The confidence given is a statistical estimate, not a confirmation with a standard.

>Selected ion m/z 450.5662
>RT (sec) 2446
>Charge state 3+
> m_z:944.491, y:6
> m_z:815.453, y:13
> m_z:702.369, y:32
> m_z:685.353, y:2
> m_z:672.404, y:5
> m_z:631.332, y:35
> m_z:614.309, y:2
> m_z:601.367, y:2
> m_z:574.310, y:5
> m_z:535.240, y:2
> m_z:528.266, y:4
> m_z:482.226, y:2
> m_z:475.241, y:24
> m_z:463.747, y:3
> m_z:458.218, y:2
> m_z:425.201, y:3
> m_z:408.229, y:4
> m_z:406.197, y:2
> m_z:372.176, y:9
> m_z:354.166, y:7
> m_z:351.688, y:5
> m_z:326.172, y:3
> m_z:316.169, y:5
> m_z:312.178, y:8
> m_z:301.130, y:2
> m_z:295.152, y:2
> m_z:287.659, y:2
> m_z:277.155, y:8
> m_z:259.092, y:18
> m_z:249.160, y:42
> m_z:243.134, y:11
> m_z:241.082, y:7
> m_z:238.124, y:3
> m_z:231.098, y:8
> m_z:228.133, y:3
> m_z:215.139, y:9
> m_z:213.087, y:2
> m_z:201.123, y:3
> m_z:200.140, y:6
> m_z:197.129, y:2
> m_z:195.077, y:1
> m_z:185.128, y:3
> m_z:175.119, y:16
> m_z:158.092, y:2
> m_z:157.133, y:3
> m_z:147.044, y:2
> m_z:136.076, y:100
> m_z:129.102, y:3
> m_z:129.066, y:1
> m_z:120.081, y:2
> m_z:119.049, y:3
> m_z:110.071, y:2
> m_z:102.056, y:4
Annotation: 175.119: y1 +R | 312.178: y2 +H | 475.241: y3 +Y | 238.124: y3(2+) | 574.310: y4 +V | 287.659: y4(2+) | 631.332: y5 +G | 316.169: y5(2+) | 702.369: y6 +A | 351.688: y6(2+) | 815.453: y7 +L | 408.229: y7(2+) | 944.491: y8 +E | 277.155: b2 +YL | 406.197: b3 +E | 535.240: b4 +E | 158.092: y1-NH3 | 295.152: y2-NH3 | 458.218: y3-NH3 | 614.309: y5-NH3 | 463.747: y8-H2O(2+) | 528.266: y9-H2O(2+) | 249.160: a2 | 129.066: int AG | 157.133: int LA-CO | 185.128: int LA | 215.139: int LE-CO | 228.133: int AGV | 231.098: int EE-CO | 241.082: int EE-H2O | 243.134: int LE | 259.092: int EE | 301.130: int YH | 354.166: int LEE-H2O | 372.176: int LEE | 102.056: imm E | 110.071: imm H | 136.076: imm Y
Putative IDs:
1) YLEELAGVYHR (confidence 99%)
Mods: none | Molecular formula: C62H92N16O18 | Calculated monoisotopic mass: 1348.6776 Da | Share of listed intensity explained: 91% | Cleavages seen: 9 of 10 | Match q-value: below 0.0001 | Organism: Frankia alni | Observed mass: 1348.677 Da | Order not fixed by the main ion series: Y1-L2

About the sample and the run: The sample was obtained from Frankia alni ACN14a. The digest was prepared with trypsin. MS instrument: Q Exactive.